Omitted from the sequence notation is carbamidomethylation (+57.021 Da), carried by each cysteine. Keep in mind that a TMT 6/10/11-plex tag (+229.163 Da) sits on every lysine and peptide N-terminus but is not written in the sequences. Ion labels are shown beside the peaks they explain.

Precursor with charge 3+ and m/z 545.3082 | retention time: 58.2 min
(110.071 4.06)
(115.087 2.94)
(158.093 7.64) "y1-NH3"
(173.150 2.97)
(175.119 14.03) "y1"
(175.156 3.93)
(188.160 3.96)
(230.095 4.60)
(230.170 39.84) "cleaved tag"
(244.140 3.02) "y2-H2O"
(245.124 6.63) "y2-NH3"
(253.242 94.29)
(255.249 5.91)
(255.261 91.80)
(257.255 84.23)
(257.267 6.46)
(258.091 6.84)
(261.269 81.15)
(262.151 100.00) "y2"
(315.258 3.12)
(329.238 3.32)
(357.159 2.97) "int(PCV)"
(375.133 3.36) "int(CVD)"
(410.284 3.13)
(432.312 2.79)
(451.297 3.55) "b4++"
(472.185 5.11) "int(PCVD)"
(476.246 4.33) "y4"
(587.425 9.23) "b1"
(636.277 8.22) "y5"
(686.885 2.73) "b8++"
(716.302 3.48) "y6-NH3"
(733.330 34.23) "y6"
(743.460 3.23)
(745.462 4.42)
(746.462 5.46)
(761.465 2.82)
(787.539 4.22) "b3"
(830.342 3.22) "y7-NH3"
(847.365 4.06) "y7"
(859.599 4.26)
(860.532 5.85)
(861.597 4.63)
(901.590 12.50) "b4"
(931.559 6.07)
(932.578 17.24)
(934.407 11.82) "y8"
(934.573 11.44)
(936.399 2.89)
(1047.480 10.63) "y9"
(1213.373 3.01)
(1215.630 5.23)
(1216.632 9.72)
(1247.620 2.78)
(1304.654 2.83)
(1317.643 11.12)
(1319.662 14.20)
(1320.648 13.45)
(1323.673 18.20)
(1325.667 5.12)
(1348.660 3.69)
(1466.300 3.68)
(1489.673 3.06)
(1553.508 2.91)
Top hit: KLSNPCVDSR
Confidence: 0.99
Other contenders: n/a
Matched intensity: 34% | Cleavages seen: 8 of 9 | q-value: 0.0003 | Taxon: Mytilus galloprovincialis | Precursor neutral mass: 1632.903 Da

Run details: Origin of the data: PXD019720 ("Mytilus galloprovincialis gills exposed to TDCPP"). The sample analysed here came from Mytilus galloprovincialis. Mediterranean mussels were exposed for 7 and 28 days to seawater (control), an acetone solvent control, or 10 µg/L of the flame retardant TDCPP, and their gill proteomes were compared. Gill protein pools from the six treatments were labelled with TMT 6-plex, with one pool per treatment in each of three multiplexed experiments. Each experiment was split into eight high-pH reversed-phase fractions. Recorded for this sample: run type: fraction series; material: gills; mixed conditions: control, solvent control (acetone) and TDCPP 10 µg/L at 7 and 28 days; extract: high pH reversed-phase peptide fraction; fraction: fraction 6. Proteolysis: trypsin. Spectrometer: LTQ Orbitrap Elite.